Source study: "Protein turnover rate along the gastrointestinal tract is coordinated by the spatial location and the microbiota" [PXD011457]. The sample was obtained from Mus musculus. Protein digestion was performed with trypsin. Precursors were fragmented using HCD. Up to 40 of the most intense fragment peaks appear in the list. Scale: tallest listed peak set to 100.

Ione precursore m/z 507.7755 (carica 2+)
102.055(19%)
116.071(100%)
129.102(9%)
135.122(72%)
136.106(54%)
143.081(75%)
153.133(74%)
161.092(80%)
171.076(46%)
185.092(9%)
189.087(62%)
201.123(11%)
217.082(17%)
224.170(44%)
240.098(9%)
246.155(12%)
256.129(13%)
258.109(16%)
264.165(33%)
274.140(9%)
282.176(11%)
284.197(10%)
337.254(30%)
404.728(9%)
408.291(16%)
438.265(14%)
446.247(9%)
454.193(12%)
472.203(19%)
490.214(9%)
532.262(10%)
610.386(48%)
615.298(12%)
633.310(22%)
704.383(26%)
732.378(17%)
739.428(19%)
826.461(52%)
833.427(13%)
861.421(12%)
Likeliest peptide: STSETTALAK[Label:13C(6)], confident, 99%
Formula: C35[13C]6H73N11O18
Explained intensity: 60%
Backbone bonds with an ion: 7 of 9
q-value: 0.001
Measured neutral mass: 1013.536 Da
Fragment assignments: 153.133 is y1, 224.170 is y2, 337.254 is y3, 408.291 is y4, 610.386 is y6, 739.428 is y7, 826.461 is y8, 189.087 is b2, 135.122 is y1-H2O, 136.106 is y1-NH3, 404.728 is y8-H2O++, 171.076 is b2-H2O, 258.109 is b3-H2O, 161.092 is a2, 217.082 is SE internal, 256.129 is TTA-H2O internal, 274.140 is TTA internal, 102.055 is imm E